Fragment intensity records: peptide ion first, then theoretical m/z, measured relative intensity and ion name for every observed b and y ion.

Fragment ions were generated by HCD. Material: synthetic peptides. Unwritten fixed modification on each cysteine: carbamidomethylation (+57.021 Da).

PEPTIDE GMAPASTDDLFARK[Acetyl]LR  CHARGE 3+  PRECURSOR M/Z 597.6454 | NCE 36
175.119: 12.0 <y1>; 189.069: 32.0 <b2>; 260.106: 4.0 <b3>;
288.203: 1.0 <y2>; 416.761: 1.0 <y6++>; 458.309: 1.0 <y3>;
473.303: 41.0 <y7++>; 530.817: 28.0 <y8++>; 588.330: 7.0 <y9++>;
638.854: 14.0 <y10++>; 682.370: 82.0 <y11++>; 717.889: 100.0 <y12++>;
766.415: 97.0 <y13++>; 801.934: 18.0 <y14++>; 945.599: 1.0 <y7>

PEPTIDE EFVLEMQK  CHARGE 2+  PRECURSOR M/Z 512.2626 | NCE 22
147.113: 12.0 <y1>; 275.171: 7.0 <y2>; 277.118: 23.0 <b2>;
324.673: 7.0 <y5++>; 374.207: 22.0 <y6++>; 376.187: 9.0 <b3>;
406.212: 39.0 <y3>; 447.741: 2.0 <y7++>; 489.271: 2.0 <b4>;
535.254: 90.0 <y4>; 648.339: 100.0 <y5>; 747.407: 48.0 <y6>

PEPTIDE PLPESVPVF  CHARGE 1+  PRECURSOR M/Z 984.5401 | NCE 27
211.144: 14.8 <b2>; 308.197: 3.7 <b3>; 362.207: 61.1 <y3>;
437.239: 51.9 <b4>; 461.276: 9.3 <y4>; 524.271: 40.7 <b5>;
623.340: 100.0 <b6>; 720.393: 9.3 <b7>; 774.403: 53.7 <y7>;
819.461: 11.1 <b8>; 887.487: 3.7 <y8>

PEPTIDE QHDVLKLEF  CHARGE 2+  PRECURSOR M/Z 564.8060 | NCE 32
166.086: 100.0 <y1>; 266.125: 16.9 <b2>; 295.129: 14.3 <y2>;
381.152: 19.5 <b3>; 408.213: 18.2 <y3>; 480.220: 10.4 <b4>;
482.267: 29.9 <b8++>; 500.777: 31.2 <y8++>; 536.308: 42.8 <y4>;
593.304: 24.7 <b5>; 649.392: 23.4 <y5>; 748.460: 14.3 <y6>;
834.483: 6.5 <b7>; 863.487: 23.4 <y7>

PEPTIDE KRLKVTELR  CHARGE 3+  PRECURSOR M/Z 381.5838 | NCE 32
175.119: 55.0 <y1>; 263.695: 6.0 <b4++>; 285.203: 3.0 <b2>;
288.203: 66.0 <y2>; 313.229: 11.0 <b5++>; 398.287: 26.0 <b3>;
417.246: 31.0 <y3>; 429.774: 4.0 <y7++>; 507.825: 5.0 <y8++>;
518.293: 100.0 <y4>; 526.382: 26.0 <b4>; 617.362: 21.0 <y5>;
625.451: 5.0 <b5>

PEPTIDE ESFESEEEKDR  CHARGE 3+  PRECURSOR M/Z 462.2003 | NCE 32
175.119: 24.7 <y1>; 209.624: 1.1 <y3++>; 217.082: 19.4 <b2>;
274.145: 3.2 <y4++>; 290.146: 16.1 <y2>; 338.667: 8.6 <y5++>;
364.150: 3.2 <b3>; 403.188: 12.9 <y6++>; 418.241: 23.7 <y3>;
446.704: 100.0 <y7++>; 511.225: 47.3 <y8++>; 547.283: 29.0 <y4>;
584.759: 17.2 <y9++>; 628.276: 4.3 <y10++>; 676.326: 39.8 <y5>;
805.369: 11.8 <y6>; 892.401: 26.9 <y7>; 1021.443: 7.5 <y8>

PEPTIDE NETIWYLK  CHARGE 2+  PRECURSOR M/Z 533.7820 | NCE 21
147.113: 9.0 <y1>; 244.093: 53.0 <b2>; 260.197: 7.0 <y2>;
345.140: 9.0 <b3>; 423.260: 13.0 <y3>; 458.225: 3.0 <b4>;
609.340: 29.0 <y4>; 644.304: 2.0 <b5>; 722.424: 25.0 <y5>;
807.367: 2.0 <b6>; 823.471: 100.0 <y6>; 920.451: 2.0 <b7>

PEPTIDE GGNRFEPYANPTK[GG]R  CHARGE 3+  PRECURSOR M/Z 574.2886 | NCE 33
115.050: 2.0 <b2>; 175.119: 8.0 <y1>; 308.182: 27.0 <y4++>;
331.156: 1.0 <b6++>; 379.683: 25.0 <b7++>; 385.194: 4.0 <b4>;
417.257: 5.0 <y2>; 461.214: 9.0 <b8++>; 496.733: 10.0 <b9++>;
518.305: 13.0 <y3>; 532.263: 7.0 <b5>; 553.754: 2.0 <b10++>;
615.357: 100.0 <y4>; 661.305: 60.0 <b6>; 729.400: 38.0 <y5>;
758.358: 6.0 <b7>; 800.437: 25.0 <y6>; 803.908: 2.0 <y12++>;
921.421: 24.0 <b8>; 963.501: 6.0 <y7>; 992.458: 23.0 <b9>;
1060.553: 2.0 <y8>; 1106.501: 12.0 <b10>

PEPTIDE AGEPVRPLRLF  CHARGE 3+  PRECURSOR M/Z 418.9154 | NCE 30
129.066: 9.0 <b2>; 166.086: 1.0 <y1>; 258.108: 2.0 <b3>;
401.258: 6.0 <y6++>; 450.793: 5.0 <y7++>; 499.319: 100.0 <y8++>;
563.840: 19.0 <y9++>; 592.351: 82.0 <y10++>; 645.408: 7.0 <y5>

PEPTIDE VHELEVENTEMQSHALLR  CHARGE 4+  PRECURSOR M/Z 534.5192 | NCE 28
175.119: 10.0 <y1>; 237.135: 22.0 <b2>; 288.203: 6.0 <y2>;
304.656: 5.0 <b5++>; 305.195: 3.0 <y5++>; 348.711: 7.0 <y6++>;
354.190: 3.0 <b6++>; 366.177: 19.0 <b3>; 395.873: 3.0 <y10+++>;
401.287: 8.0 <y3>; 412.741: 10.0 <y7++>; 418.711: 3.0 <b7++>;
472.324: 16.0 <y4>; 478.261: 46.0 <y8++>; 479.261: 25.0 <b4>;
526.256: 8.0 <b9++>; 542.782: 40.0 <y9++>; 593.306: 45.0 <y10++>;
608.304: 100.0 <b5>; 609.383: 7.0 <y5>; 650.327: 58.0 <y11++>;
696.415: 23.0 <y6>; 707.372: 59.0 <b6>; 714.849: 15.0 <y12++>;
764.383: 1.0 <y13++>; 824.474: 13.0 <y7>; 836.415: 16.0 <b7>;
950.458: 4.0 <b8>; 955.514: 10.0 <y8>; 1084.557: 5.0 <y9>

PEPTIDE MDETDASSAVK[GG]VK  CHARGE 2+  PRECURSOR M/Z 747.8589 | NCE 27
147.113: 15.0 <y1>; 246.181: 16.0 <y2>; 247.075: 53.0 <b2>;
376.117: 42.0 <b3>; 452.267: 2.0 <y8++>; 477.165: 18.0 <b4>;
488.319: 40.0 <y3>; 560.304: 4.0 <y10++>; 587.388: 22.0 <y4>;
592.192: 18.0 <b5>; 624.825: 10.0 <y11++>; 658.425: 26.0 <y5>;
663.229: 11.0 <b6>; 682.339: 14.0 <y12++>; 745.457: 56.0 <y6>;
750.261: 6.0 <b7>; 832.489: 100.0 <y7>; 903.526: 66.0 <y8>;
908.330: 5.0 <b9>; 1007.399: 6.0 <b10>; 1018.553: 76.0 <y9>;
1119.600: 61.0 <y10>; 1248.643: 17.0 <y11>; 1348.605: 7.0 <b12>;
1363.670: 12.0 <y12>

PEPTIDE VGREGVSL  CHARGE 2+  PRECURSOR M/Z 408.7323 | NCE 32
132.102: 73.0 <y1>; 157.097: 4.0 <b2>; 219.134: 89.0 <y2>;
313.198: 9.0 <b3>; 343.185: 5.0 <b7++>; 375.224: 2.0 <y4>;
442.241: 5.0 <b4>; 499.262: 52.0 <b5>; 598.331: 100.0 <b6>;
660.367: 4.0 <y6>; 685.363: 51.0 <b7>; 717.389: 50.0 <y7>

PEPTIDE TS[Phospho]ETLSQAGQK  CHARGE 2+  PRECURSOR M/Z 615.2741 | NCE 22
147.113: 13.0 <y1>; 269.053: 15.0 <b2>; 275.171: 2.0 <y2>;
332.193: 20.0 <y3>; 398.096: 5.0 <b3>; 403.230: 23.0 <y4>;
499.144: 10.0 <b4>; 531.289: 19.0 <y5>; 612.228: 11.0 <b5>;
618.321: 100.0 <y6>; 731.405: 39.0 <y7>; 827.318: 5.0 <b7>;
832.452: 36.0 <y8>; 961.495: 18.0 <y9>; 1083.435: 4.0 <b10>

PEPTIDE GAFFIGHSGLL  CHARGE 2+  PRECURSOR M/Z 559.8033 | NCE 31
129.066: 11.0 <b2>; 132.102: 53.0 <y1>; 245.186: 16.0 <y2>;
276.134: 82.0 <b3>; 389.239: 5.0 <y4>; 422.240: 6.0 <y8++>;
423.203: 22.0 <b4>; 437.714: 1.0 <b9++>; 494.256: 1.0 <b10++>;
495.774: 9.0 <y9++>; 526.298: 19.0 <y5>; 536.287: 3.0 <b5>;
583.320: 81.0 <y6>; 593.308: 1.0 <b6>; 696.404: 100.0 <y7>;
730.367: 5.0 <b7>; 817.399: 4.0 <b8>; 843.472: 73.0 <y8>;
874.421: 23.0 <b9>; 987.505: 28.0 <b10>; 990.541: 13.0 <y9>